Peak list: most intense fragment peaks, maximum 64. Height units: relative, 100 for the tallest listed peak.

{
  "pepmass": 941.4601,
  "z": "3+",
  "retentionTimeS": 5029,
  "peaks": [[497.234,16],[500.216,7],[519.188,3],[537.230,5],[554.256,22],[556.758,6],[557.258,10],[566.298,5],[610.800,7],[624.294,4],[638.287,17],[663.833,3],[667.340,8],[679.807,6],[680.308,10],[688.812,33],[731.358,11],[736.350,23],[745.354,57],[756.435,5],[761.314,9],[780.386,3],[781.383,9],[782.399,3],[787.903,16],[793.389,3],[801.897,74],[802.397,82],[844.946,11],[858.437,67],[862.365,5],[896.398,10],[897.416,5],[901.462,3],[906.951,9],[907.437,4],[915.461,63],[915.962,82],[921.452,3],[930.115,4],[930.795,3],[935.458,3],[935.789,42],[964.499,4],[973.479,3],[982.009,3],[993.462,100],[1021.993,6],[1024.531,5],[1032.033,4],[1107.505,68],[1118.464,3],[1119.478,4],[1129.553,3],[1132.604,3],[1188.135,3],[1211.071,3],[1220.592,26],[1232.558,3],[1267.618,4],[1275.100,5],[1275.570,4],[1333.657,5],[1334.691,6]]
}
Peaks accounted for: {"y8++": 497.23, "b8++": 500.22, "b4+": 519.19, "y9++": 554.26, "b9++": 556.76, "y4+": 566.30, "y10++": 610.80, "b10++": 638.29, "y5+": 667.34, "b11-H2O++": 679.81, "b11-NH3++": 680.31, "b11++": 688.81, "b12-H2O++": 736.35, "b12++": 745.35, "b6+": 761.31, "y6+": 781.38, "b13-NH3++": 793.39, "b13++": 801.90, "b13++ 13C": 802.40, "b14++": 858.44, "b7+": 862.37, "b15-NH3++": 906.95, "b15++": 915.46, "b15++ 13C": 915.96, "p-H2O+++": 935.46, "p-NH3+++": 935.79, "y8+": 993.46, "y9+": 1107.51, "y10+": 1220.59, "y21++": 1267.62, "b21++": 1275.10, "b10+": 1275.57}
Candidate: C[+57.0215]KDDELTHLYTLILNPDNTYEVR (very high)
Modified residues: carbamidomethylation on C1
Elemental formula: C123H192N32O42S
Theoretical neutral mass: 2821.3593 Da
Explained intensity: 84%
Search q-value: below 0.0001
Observed mass: 2821.358 Da

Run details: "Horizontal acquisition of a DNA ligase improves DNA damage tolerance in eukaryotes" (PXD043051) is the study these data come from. The biological material was derived from Adineta vaga. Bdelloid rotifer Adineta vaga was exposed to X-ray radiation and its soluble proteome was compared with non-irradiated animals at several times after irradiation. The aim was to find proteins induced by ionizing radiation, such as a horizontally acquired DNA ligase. Experimental condition: material: whole animal soluble protein extract. Digestion was done with trypsin. Spectra from timsTOF Pro.